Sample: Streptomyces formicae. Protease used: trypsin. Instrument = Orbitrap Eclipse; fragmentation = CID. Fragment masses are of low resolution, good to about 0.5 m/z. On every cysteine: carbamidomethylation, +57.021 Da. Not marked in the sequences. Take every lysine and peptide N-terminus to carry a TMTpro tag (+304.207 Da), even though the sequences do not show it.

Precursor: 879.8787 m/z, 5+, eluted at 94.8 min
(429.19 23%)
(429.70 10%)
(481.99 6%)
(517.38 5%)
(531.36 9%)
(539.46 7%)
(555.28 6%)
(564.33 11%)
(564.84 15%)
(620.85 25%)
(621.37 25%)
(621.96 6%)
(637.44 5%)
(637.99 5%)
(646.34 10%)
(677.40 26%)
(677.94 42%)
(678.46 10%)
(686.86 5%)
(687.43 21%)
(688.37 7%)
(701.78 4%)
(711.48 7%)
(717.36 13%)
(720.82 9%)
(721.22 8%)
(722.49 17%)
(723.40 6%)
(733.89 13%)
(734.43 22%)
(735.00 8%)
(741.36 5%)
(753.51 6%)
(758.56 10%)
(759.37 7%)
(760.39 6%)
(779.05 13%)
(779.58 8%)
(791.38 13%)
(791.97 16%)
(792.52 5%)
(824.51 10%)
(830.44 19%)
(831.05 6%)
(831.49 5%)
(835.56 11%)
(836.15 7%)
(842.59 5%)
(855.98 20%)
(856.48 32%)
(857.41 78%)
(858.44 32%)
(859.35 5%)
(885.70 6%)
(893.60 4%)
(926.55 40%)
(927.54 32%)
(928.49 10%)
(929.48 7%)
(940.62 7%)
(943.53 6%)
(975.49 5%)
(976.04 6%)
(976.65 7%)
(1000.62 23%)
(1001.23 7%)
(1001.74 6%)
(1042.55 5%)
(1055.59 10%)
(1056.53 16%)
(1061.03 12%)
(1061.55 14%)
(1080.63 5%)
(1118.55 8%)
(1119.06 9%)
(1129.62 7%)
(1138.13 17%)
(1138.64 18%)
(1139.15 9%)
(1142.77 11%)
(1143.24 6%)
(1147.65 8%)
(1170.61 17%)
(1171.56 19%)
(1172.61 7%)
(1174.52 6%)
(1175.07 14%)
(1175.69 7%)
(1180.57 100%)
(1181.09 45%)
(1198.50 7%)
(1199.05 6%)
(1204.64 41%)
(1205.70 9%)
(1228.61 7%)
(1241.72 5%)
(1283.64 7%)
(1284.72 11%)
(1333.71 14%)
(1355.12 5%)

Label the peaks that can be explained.
b23^3 at 1180.57 | y8 at 857.41 | y8 M+1 at 858.44 | y8^2 at 429.19 | b13^2 at 1000.62 | b15^2 at 1138.13 | b8^2 at 722.49 | b9^2 at 779.05 | y16^2 at 1061.03 | b10^2 at 835.56 | y17^2 at 1119.06

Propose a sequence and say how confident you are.
KLNIPVVAILDTNCDPDEVDYKIPGNDDAIR
Estimated probability: 0.98

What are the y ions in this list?
y8, y16 and y17.

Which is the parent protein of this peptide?
Small ribosomal subunit protein uS2 (rpsB, A0A291QG86), residues 179 to 209.

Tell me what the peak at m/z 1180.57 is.
m/z 1180.57 is assigned as b23^3, that is, the first 23 residues (KLNIPVVAILDTNCDPDEVDYKI), charge 3+.

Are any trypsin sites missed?
The chain stayed uncut after K1 and K22, which makes 2.